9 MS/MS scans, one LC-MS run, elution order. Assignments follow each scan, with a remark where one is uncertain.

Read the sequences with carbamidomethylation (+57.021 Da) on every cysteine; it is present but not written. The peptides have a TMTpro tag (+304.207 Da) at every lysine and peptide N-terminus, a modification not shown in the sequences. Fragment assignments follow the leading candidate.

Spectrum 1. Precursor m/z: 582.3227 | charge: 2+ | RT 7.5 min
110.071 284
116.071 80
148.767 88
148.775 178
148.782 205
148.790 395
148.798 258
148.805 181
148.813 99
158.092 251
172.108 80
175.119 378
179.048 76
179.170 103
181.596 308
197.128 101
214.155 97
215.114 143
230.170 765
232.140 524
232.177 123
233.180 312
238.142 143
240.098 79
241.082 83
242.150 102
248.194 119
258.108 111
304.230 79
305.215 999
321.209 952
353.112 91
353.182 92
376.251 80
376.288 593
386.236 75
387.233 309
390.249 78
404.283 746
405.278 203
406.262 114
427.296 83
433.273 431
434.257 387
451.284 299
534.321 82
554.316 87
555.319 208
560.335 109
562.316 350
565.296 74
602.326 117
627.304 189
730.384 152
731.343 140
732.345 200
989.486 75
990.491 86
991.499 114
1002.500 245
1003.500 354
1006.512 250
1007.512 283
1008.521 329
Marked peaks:
158.092,y1-NH3+
175.119,y1+
215.114,y2-NH3+
232.140,y2+
305.215,intact tag
406.262,a1+
434.257,b1+
534.321,a2+
562.316,b2+
602.326,y5+
730.384,y6+
Leading candidate: EQIQEGR
Reliability: tentative, 50%
Observed mass: 1162.631 Da

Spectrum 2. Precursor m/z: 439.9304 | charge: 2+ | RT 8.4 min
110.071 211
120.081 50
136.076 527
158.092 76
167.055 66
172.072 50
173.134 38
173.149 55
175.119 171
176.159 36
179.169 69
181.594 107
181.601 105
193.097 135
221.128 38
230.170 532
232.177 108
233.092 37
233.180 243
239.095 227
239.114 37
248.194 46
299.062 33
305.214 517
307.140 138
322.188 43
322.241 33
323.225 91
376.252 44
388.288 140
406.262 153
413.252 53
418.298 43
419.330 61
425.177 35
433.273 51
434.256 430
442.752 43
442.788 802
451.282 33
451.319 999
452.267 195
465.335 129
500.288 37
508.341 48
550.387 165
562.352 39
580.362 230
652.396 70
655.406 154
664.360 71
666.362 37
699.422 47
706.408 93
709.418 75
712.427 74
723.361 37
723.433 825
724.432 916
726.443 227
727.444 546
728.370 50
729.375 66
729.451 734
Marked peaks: no assignments
Leading candidate: unassigned
Observed mass: 877.846 Da

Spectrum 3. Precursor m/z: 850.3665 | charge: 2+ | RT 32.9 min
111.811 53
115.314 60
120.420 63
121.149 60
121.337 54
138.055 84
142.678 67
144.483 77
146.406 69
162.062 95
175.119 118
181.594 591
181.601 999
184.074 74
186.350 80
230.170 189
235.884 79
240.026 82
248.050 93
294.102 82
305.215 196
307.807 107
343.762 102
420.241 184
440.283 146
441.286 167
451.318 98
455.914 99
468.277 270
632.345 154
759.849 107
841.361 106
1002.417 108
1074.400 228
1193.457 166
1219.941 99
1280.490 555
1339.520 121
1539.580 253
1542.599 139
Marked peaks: no assignments
Leading candidate: no confident match
Observed mass: 1698.718 Da

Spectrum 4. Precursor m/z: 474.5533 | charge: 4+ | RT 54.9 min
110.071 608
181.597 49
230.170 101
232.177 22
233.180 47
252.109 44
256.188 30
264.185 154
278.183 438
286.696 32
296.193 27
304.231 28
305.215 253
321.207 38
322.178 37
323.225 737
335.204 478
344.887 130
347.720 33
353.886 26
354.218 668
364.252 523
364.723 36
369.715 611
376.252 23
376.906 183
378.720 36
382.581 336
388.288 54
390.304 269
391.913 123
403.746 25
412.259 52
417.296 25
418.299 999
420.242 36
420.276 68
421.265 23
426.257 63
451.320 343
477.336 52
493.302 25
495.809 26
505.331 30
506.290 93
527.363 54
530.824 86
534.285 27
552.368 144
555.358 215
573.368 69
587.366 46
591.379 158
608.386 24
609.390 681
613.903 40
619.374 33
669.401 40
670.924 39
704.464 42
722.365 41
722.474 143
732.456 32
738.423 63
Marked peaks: no assignments
Leading candidate: no confident match
Observed mass: 1894.184 Da

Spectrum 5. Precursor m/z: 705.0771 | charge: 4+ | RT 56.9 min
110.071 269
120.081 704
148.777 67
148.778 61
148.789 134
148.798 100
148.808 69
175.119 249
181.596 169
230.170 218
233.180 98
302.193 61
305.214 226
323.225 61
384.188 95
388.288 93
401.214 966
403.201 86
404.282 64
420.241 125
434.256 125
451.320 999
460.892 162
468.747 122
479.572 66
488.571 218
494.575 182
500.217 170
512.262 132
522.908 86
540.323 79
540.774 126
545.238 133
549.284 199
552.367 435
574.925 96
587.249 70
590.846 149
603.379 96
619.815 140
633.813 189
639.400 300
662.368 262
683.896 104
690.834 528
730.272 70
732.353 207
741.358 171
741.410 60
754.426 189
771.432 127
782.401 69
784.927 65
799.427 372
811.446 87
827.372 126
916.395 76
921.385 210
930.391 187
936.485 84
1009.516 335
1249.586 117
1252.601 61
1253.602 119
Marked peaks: no assignments
Leading candidate: no confident match
Observed mass: 2816.279 Da

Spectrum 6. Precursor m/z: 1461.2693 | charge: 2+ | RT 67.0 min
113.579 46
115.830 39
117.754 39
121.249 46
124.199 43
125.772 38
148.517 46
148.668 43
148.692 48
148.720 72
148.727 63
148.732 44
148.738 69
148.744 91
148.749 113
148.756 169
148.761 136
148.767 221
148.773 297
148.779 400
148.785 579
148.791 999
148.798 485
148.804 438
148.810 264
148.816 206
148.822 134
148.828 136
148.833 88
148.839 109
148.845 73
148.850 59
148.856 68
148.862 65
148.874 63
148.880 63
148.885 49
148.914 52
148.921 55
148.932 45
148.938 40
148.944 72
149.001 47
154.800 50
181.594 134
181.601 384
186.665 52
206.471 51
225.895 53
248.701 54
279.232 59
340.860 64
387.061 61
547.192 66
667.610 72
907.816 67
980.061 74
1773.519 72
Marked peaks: no assignments
Leading candidate: unknown
Observed mass: 2920.524 Da

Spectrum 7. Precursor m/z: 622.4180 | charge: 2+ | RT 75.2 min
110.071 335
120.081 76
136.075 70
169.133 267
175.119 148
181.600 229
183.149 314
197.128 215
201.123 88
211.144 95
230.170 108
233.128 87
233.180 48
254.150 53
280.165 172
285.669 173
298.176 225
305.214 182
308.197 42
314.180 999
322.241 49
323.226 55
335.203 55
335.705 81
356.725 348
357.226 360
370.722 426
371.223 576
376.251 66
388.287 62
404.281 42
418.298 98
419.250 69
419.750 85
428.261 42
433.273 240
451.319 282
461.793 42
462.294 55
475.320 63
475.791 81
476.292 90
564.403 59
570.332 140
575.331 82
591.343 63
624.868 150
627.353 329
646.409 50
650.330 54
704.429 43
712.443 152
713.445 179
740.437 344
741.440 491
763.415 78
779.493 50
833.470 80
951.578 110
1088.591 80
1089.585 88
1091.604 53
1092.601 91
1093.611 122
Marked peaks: no assignments
Leading candidate: not identified
Observed mass: 1242.821 Da

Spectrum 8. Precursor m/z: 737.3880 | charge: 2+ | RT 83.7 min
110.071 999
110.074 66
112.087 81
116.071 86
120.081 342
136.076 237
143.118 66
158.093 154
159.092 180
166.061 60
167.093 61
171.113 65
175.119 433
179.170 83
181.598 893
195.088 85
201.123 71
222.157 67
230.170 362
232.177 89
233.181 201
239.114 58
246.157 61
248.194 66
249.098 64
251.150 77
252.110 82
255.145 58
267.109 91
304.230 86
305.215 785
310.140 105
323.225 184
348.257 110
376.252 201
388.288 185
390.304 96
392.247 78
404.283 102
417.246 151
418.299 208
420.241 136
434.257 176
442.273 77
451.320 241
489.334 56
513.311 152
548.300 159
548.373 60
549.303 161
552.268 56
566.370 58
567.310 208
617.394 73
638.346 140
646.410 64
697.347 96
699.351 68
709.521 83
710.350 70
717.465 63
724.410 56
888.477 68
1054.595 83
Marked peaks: no assignments
Leading candidate: no confident match
Observed mass: 1472.761 Da

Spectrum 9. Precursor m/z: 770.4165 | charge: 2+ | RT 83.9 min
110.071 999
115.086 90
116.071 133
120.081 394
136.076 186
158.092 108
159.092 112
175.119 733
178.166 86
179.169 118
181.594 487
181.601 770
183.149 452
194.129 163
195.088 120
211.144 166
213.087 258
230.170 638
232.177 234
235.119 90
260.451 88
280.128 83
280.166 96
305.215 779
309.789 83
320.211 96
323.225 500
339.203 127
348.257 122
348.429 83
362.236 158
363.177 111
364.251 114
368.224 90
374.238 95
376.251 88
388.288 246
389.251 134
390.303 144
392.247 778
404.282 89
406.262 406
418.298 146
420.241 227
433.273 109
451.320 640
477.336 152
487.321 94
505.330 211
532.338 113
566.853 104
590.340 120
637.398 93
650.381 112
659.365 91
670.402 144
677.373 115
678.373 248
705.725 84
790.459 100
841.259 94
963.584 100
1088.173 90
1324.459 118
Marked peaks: no assignments
Leading candidate: unknown
Observed mass: 1538.818 Da

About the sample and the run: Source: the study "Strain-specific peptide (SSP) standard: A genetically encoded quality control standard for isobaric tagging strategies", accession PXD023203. Organism: Mus musculus. Recorded for this sample: material: liver; mixed channels: liver from 8 mouse strains (129S1/SvImJ, A/J, C57BL/6J, CAST/EiJ, NOD/ShiLtJ, NZO/HlLtJ, PWK/PhJ, WSB/EiJ). Cleavage enzyme: trypsin. Instrument: Orbitrap Eclipse, HCD.